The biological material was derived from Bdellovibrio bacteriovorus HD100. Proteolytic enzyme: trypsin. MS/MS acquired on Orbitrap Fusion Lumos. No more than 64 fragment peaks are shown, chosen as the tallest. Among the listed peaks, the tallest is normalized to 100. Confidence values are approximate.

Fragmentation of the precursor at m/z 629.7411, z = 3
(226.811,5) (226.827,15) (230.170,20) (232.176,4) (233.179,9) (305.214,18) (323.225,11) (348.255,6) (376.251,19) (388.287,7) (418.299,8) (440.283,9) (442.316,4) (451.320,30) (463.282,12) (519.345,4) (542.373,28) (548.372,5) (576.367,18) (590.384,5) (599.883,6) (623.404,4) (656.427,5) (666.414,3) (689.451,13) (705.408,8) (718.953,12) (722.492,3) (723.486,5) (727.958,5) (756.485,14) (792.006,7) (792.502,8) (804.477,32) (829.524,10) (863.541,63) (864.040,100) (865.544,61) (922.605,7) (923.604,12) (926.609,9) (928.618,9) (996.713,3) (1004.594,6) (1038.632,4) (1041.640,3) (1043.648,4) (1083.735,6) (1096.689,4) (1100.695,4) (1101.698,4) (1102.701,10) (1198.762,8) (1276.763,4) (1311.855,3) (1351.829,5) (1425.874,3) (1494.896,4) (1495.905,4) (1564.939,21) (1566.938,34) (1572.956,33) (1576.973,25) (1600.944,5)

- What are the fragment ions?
  * 451.320 = y1+
* 442.316 = y2++
* 996.713 = y3+
* 1083.735 = y4+
* 542.373 = y4++
* 1198.762 = y5+
* 599.883 = y5++
* 1311.855 = y6+
* 656.427 = y6++
* 756.485 = y8++
* 376.251 = b1+
* 463.282 = b2+
* 576.367 = b3+
* 689.451 = b4+
* 804.477 = b5+
* 1004.594 = b7+
* 718.953 = b8++
* 348.255 = a1+
* 548.372 = a3+
* 305.214 = tag ion

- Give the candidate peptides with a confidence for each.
  [TMTpro]-ASLIDSLK[TMTpro]K[TMTpro]
Assignment confidence: very high, 99%

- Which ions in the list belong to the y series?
  y1, y2, y3, y4, y5, y6 and y8.